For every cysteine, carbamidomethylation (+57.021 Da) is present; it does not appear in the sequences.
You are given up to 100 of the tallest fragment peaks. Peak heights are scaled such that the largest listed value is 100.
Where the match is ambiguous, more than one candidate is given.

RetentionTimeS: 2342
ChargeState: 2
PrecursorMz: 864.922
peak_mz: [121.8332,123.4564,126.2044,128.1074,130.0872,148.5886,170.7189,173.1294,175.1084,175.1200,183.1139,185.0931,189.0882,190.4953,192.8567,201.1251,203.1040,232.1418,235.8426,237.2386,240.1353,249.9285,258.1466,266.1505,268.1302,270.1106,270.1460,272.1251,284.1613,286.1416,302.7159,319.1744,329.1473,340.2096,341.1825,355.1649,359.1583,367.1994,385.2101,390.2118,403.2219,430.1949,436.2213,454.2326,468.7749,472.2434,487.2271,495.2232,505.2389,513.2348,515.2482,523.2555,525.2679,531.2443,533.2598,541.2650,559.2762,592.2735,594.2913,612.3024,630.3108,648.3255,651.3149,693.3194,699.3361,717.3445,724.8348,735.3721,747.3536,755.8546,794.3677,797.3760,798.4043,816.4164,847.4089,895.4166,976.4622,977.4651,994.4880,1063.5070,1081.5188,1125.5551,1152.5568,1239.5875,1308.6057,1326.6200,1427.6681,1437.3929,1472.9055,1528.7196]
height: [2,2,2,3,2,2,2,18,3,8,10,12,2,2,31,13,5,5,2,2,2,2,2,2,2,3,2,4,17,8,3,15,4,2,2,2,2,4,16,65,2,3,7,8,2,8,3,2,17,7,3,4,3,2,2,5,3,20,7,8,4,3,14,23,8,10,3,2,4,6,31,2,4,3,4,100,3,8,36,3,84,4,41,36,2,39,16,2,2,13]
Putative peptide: VTTTSSASVTTTSN[+0.9840]ASGR
Probability: 0.99
Chemical formula: C67H117N21O32; Intensity explained: 78%; Bond coverage: 16 of 17; Precursor neutral mass: 1727.829 Da; Stretches of unproven order: V1-T2
Matched peaks: a2 = 173.13; internal-TT-CO = 175.11; y1 = 175.12; b2-H2O = 183.11; internal-TT-H2O = 185.09; internal-TS = 189.09; b2 = 201.13; internal-TT = 203.10; y2 = 232.14; internal-ASV-H2O = 240.14; internal-ASV = 258.15; b3-H2O = 284.16; y3 = 319.17; b4-H2O = 385.21; y4 = 390.21; b4 = 403.22; b5-H2O = 472.24; y5-H2O = 487.23; y5 = 505.24; y11++ = 541.27; b6-H2O = 559.28; y6 = 592.27; b7-H2O = 630.31; b7 = 648.33; y7 = 693.32; b8-H2O = 717.34; y16-H2O++ = 755.85; y8 = 794.37; b9-H2O = 816.42; y9 = 895.42; y10-NH3 = 977.47; y10 = 994.49; y11-H2O = 1063.51; y11 = 1081.52; y12 = 1152.56; y13 = 1239.59; y14-H2O = 1308.61; y14 = 1326.62; y15 = 1427.67; y16 = 1528.72

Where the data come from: Sample from Homo sapiens. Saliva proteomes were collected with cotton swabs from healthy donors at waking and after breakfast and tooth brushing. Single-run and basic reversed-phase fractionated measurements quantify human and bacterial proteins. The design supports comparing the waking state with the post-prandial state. Sample conditions: material: saliva; clinical group: healthy. Dissociation method: HCD.